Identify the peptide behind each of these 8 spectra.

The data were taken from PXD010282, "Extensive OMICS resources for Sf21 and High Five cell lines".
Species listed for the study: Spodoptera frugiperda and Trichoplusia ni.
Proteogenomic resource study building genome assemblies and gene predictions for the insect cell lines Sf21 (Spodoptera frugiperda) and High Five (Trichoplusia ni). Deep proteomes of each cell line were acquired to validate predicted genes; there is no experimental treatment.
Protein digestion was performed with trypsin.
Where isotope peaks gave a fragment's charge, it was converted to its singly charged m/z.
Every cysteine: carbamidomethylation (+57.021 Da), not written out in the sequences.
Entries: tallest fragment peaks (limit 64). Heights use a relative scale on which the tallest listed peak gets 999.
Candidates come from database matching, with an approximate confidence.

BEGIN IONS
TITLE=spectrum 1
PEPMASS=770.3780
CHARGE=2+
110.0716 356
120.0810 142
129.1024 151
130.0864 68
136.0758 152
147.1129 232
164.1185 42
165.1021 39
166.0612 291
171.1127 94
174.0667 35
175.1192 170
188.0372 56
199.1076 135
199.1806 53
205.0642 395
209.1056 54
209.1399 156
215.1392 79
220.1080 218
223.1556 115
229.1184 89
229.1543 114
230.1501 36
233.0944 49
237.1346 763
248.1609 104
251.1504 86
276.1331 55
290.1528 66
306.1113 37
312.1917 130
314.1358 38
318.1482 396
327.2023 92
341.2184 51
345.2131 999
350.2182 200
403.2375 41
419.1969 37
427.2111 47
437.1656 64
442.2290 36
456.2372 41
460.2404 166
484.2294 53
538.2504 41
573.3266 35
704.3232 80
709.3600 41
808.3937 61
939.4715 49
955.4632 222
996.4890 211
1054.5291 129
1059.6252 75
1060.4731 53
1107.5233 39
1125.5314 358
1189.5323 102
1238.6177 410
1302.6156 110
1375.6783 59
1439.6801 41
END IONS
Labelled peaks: y1 +R = 175.1192, y6 = 709.3600, y10 = 1189.5323, y11 +I = 1302.6156, y12 +H = 1439.6801, b2 +VH = 237.1346, b3 +I = 350.2182, y8-CH4SO = 939.4715, y9-CH4SO = 996.4890, y10-CH4SO = 1125.5314, y11-CH4SO = 1238.6177, y12-CH4SO = 1375.6783, a2 = 209.1399, H immonium = 110.0716, F immonium = 120.0810, Y immonium = 136.0758
Proposed sequence: VHIEGFM(ox)YGNLSR selected as M+1
Posterior probability: 0.99
Mods: oxidation on M7

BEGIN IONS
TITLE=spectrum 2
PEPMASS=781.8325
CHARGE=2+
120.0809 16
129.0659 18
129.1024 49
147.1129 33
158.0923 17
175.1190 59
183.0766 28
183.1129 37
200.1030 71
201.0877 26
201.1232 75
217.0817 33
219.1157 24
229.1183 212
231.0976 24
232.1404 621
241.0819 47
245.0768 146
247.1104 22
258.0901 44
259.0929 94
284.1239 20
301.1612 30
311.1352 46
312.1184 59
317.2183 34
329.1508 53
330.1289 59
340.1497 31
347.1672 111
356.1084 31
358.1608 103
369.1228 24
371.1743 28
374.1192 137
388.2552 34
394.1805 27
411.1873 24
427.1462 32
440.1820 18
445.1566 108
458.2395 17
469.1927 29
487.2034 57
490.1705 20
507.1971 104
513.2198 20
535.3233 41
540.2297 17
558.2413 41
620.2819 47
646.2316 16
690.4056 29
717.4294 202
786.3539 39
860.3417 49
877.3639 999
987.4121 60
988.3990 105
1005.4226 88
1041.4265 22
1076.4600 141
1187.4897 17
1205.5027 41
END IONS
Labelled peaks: y1 +R = 175.1190, y2 +G = 232.1404, y3 +N(deam) = 347.1672, y4 +C = 507.1971, y5 +I = 620.2819, y7 +PC = 877.3639, y8 +Q = 1005.4226, y9 +A = 1076.4600, y10 +E = 1205.5027, b2 +LD = 229.1183, b3 +E = 358.1608, b4 +E = 487.2034, b5 +A = 558.2413, y1-NH3 = 158.0923, y4-NH3 = 490.1705, y7-NH3 = 860.3417, y8-NH3 = 988.3990, y10-H2O = 1187.4897, b3-H2O = 340.1497, b4-H2O = 469.1927, b5-H2O = 540.2297, a2 = 201.1232, int(EA-H2O) = 183.0766, int(AQ) = 200.1030, int(EA) = 201.0877, int(DE-CO) = 217.0817, int(EE-CO) = 231.0976, int(EE-H2O) = 241.0819, int(DE) = 245.0768, int(PC) = 258.0901, int(EE) = 259.0929, int(EEA-H2O) = 312.1184, int(EEA) = 330.1289, int(DEE-H2O) = 356.1084, int(PCI) = 371.1743, int(DEE) = 374.1192, int(DEEA) = 445.1566, int(PCICN(deam)) = 646.2316
Proposed sequence: LDEEAQPCICN(deam)GR
Posterior probability: 0.99
Mods: deamidation on N11

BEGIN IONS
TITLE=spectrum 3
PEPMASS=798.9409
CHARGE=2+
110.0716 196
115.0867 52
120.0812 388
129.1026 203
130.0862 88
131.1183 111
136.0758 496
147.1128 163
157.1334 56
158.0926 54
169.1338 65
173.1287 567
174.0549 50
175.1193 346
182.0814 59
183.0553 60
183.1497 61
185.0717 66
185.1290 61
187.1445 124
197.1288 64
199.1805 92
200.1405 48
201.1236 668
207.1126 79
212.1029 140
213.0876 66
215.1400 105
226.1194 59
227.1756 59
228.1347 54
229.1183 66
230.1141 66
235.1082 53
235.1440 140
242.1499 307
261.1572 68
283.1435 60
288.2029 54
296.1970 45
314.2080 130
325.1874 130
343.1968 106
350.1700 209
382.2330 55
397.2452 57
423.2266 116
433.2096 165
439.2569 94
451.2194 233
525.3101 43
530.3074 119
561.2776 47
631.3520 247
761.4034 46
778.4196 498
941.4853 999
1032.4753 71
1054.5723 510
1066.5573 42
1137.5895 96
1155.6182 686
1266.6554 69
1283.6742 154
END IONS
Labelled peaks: y1 +R = 175.1193, y2 +L = 288.2029, y4 +NQ = 530.3074, y5 +T = 631.3520, y6 +F = 778.4196, y7 +Y = 941.4853, y8 +L = 1054.5723, y9 +T = 1155.6182, y10 +Q = 1283.6742, b2 +SL = 201.1236, b3 +L = 314.2080, y1-NH3 = 158.0926, y10-NH3 = 1266.6554, b3-H2O = 296.1970, a2 = 173.1287, int(TL-CO) = 187.1445, int(TL-H2O) = 197.1288, int(LL-CO) = 199.1805, int(QT-H2O) = 212.1029, int(TL) = 215.1400, int(LL) = 227.1756, int(QT) = 230.1141, int(LQ) = 242.1499, int(LQT-H2O) = 325.1874, int(LQT) = 343.1968, F immonium = 120.0812, Y immonium = 136.0758
Proposed sequence: SLLQTLYFTNQLR
Posterior probability: 0.99
Mods: none
Specificity: one end was not made by the enzyme

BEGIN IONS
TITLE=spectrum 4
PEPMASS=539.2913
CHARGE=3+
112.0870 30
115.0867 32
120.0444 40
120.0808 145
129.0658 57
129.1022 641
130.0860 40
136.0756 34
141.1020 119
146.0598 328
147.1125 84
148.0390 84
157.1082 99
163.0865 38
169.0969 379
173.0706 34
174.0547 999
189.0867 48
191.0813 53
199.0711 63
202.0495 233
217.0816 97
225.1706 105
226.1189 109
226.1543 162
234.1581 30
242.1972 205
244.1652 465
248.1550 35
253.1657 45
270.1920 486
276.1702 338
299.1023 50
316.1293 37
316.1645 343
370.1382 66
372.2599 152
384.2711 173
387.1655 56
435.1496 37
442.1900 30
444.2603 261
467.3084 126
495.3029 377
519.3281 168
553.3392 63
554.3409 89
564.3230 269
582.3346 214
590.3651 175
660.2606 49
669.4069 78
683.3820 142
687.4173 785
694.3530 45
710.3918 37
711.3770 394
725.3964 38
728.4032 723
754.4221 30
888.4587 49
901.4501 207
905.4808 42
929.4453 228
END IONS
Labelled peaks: y1 +K = 147.1125, y2 +P = 244.1652, y3 +K = 372.2599, y4 +F = 519.3281, y5 +A = 590.3651, y6 +P = 687.4173, y7 +W(diox) = 905.4808, b2 +RI = 270.1920, b4 +PQ = 495.3029, b4(2+) = 248.1550, b5 +S = 582.3346, b6 +E = 711.3770, b7 +W(diox) = 929.4453, y1-H2O = 129.1022, y1-NH3 = 130.0860, y2-H2O = 226.1543, y7-NH3 = 888.4587, b2-NH3 = 253.1657, b5-H2O = 564.3230, b6-NH3 = 694.3530, a2 = 242.1972, a4 = 467.3084, a5 = 554.3409, a6 = 683.3820, a7 = 901.4501, int(PAF) = 316.1645, int(W(diox)PA) = 387.1655, int(SEW(diox)) = 435.1496, int(PQSE) = 442.1900, int(PAFK) = 444.2603, int(PQSEW(diox)) = 660.2606, R-NH3 immonium = 112.0870, F immonium = 120.0808
Proposed sequence: RIPQSEW(diox)PAFKPK
Posterior probability: 0.90
Mods: dioxidation on W7

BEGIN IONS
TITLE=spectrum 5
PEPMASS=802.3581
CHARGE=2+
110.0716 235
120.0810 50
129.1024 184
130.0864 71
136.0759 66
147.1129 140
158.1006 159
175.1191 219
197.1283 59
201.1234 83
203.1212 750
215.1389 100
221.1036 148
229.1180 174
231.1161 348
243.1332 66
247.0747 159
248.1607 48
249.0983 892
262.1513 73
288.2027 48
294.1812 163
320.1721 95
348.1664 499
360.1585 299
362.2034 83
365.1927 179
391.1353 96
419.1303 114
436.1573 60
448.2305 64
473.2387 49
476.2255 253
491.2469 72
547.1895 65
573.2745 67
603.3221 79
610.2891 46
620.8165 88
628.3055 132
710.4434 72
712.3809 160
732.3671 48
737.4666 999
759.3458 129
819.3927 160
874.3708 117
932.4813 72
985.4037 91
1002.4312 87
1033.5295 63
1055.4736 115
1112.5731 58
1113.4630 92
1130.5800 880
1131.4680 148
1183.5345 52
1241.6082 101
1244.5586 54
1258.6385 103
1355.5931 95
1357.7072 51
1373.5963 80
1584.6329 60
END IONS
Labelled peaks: y1 +K = 147.1129, y2 +T = 248.1607, y3 +N = 362.2034, y4 +E = 491.2469, y5 +H = 628.3055, y6 +M = 759.3458, y7 +D = 874.3708, y8 +Q = 1002.4312, y9 +E = 1131.4680, y10 +L = 1244.5586, y11 +E = 1373.5963, b2 +MV = 231.1161, b3 +E = 360.1585, b4 +L = 473.2387, b9 = 1113.4630, y1-H2O = 129.1024, y1-NH3 = 130.0864, y5-H2O = 610.2891, y8-NH3 = 985.4037, y11-H2O = 1355.5931, a2 = 203.1212, H immonium = 110.0716
Proposed sequence: MVELEQDMHENTK
Posterior probability: 0.99
Mods: none
Specificity: one end was not made by the enzyme

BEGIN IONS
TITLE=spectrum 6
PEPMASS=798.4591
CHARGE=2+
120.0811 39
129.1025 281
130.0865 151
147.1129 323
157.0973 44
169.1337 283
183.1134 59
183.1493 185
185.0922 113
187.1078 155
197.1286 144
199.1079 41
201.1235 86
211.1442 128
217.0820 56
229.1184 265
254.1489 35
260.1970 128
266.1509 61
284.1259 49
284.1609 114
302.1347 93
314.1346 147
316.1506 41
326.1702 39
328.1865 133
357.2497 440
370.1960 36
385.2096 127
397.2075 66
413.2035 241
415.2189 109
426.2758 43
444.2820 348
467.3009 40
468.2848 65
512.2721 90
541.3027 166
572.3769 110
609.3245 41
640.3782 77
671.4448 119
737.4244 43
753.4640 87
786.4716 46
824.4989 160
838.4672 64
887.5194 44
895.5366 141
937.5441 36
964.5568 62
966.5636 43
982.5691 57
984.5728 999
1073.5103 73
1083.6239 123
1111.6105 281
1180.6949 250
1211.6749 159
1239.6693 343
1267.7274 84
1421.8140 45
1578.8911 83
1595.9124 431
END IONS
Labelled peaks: y1 +K = 147.1129, y2 +L = 260.1970, y4 +PS = 444.2820, y5 +K = 572.3769, y6 +V = 671.4448, y7 +D = 786.4716, y8 +T = 887.5194, y9 +P = 984.5728, y11 +PV = 1180.6949, y12 +S = 1267.7274, b2 +LD = 229.1184, b3 +V = 328.1865, b4 +S = 415.2189, b5 +P = 512.2721, y1-H2O = 129.1025, y1-NH3 = 130.0865, y4-H2O = 426.2758, y9-H2O = 966.5636, b4-H2O = 397.2075, a2 = 201.1235, int(VSP-H2O) = 266.1509, int(DVS-H2O) = 284.1259, int(VSP) = 284.1609, int(DVS) = 302.1347, int(PTD) = 314.1346, int(TDV) = 316.1506, int(VPTD) = 413.2035, int(PVPTDV) = 609.3245
Proposed sequence: LDVSPVPTDVKPSLK selected as M+1
Posterior probability: 0.99
Mods: none

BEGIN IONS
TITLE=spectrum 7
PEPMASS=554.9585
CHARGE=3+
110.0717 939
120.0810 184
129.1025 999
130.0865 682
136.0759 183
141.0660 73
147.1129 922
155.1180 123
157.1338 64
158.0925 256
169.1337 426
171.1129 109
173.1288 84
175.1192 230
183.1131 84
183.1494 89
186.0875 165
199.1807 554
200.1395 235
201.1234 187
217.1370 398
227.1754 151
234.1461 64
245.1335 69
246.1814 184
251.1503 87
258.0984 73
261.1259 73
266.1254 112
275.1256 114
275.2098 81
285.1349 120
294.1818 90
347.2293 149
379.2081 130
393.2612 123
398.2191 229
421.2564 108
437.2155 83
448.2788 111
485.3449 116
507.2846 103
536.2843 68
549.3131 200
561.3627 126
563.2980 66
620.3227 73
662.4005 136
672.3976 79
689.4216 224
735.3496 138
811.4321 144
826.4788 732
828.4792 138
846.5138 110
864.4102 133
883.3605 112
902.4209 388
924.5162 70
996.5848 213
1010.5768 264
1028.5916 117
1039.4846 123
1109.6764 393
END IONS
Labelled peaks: y1 +K = 147.1129, y2 +V = 246.1814, y8 = 902.4209, y9 +H = 1039.4846, b2 +LI = 227.1754, y1-H2O = 129.1025, y1-NH3 = 130.0865, a2 = 199.1807, int(LFH) = 398.2191, H immonium = 110.0717, F immonium = 120.0810
Proposed sequence: LILFHHPNDNESVK
Posterior probability: 0.85
Mods: none
Specificity: one end was not made by the enzyme

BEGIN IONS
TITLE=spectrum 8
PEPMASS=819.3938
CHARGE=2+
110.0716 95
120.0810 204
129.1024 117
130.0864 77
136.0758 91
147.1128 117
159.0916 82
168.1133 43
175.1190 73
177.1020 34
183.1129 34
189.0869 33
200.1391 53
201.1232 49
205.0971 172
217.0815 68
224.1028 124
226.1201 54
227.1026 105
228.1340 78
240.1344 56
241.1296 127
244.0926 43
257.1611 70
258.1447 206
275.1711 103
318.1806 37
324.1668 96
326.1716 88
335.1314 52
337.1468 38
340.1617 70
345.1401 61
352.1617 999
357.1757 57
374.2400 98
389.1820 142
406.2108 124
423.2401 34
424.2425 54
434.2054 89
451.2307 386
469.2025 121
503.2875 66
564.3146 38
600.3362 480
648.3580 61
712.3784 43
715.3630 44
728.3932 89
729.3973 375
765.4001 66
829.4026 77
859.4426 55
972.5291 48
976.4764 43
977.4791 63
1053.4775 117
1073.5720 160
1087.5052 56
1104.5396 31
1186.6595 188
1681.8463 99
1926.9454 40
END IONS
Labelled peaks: y1 +K = 147.1128, y2 +Q = 275.1711, y3 +V = 374.2400, y4 +E = 503.2875, y5 +P = 600.3362, y6 +D = 715.3630, y7 +N = 829.4026, y8 +F = 976.4764, y9 +Q = 1104.5396, b2 +FG = 205.0971, b3 +L = 318.1806, y1-H2O = 129.1024, y1-NH3 = 130.0864, y2-H2O = 257.1611, y2-NH3 = 258.1447, y9-NH3 = 1087.5052, a2 = 177.1020, int(PEV) = 326.1716, int(SEQ) = 345.1401, int(EVQ) = 357.1757, F immonium = 120.0810
Proposed sequence: FGLSEQFNDPEVQK
Posterior probability: 0.99
Mods: none
Specificity: one end was not made by the enzyme